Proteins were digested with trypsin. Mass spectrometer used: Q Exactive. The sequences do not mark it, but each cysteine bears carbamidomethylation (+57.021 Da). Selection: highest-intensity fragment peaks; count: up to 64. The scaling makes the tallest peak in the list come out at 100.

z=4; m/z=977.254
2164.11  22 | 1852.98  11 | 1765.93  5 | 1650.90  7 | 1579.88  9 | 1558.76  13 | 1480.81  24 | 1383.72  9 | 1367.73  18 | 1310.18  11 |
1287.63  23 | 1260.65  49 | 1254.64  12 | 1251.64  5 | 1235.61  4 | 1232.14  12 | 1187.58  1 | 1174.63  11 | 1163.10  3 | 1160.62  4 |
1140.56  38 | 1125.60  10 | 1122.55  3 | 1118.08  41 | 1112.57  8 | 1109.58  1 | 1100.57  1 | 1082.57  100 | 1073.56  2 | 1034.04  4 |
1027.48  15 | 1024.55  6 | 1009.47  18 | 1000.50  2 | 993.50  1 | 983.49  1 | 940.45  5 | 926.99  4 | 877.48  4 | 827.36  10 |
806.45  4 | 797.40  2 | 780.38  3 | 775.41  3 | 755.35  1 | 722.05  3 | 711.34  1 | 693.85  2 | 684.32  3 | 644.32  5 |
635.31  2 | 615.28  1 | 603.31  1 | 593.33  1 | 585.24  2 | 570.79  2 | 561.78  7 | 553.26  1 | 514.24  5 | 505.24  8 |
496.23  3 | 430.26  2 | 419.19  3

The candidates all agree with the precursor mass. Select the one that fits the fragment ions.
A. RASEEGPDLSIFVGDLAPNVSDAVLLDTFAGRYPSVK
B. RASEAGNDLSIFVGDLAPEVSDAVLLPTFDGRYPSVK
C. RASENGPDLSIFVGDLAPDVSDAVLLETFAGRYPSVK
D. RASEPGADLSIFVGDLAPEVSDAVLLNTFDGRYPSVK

Choice C (RASENGPDLSIFVGDLAPDVSDAVLLETFAGRYPSVK). The b and y ions that match come to 6 for A, 4 for B, 35 for C and 3 for D.

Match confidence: secure, 99%
Explained peaks: 430.26 (y4+), 593.33 (y5+ +Y), 806.45 (y7+ +GR), 877.48 (y8+ +A), 1024.55 (y9+ +F), 1125.60 (y10+ +T), 1254.64 (y11+ +E), 1367.73 (y12+ +L), 1480.81 (y13+ +L), 1579.88 (y14+ +V), 1650.90 (y15+ +A), 1765.93 (y16+ +D), 1852.98 (y17+ +S), 926.99 (y17++), 1034.04 (y19++ +DV), 2164.11 (y20+ +P), 1082.57 (y20++), 722.05 (y20+++), 1118.08 (y21++ +A), 1174.63 (y22++ +L), 1232.14 (y23++ +D), 1260.65 (y24++ +G), 1310.18 (y25++ +V), 1383.72 (y26++ +F), 615.28 (b6+), 827.36 (b8+ +PD), 940.45 (b9+ +L), 1027.48 (b10+ +S), 514.24 (b10++), 1140.56 (b11+ +I), 570.79 (b11++), 1287.63 (b12+ +F), 644.32 (b12++), 693.85 (b13++ +V), 1558.76 (b15+ +GD), 1073.56 (y20-H2O++), 1109.58 (y21-NH3++), 1251.64 (y24-H2O++), 1009.47 (b10-H2O+), 505.24 (b10-H2O++), 1122.55 (b11-H2O+), 561.78 (b11-H2O++), 635.31 (b12-H2O++), 1112.57 (a11+), 419.19 (int FVGD)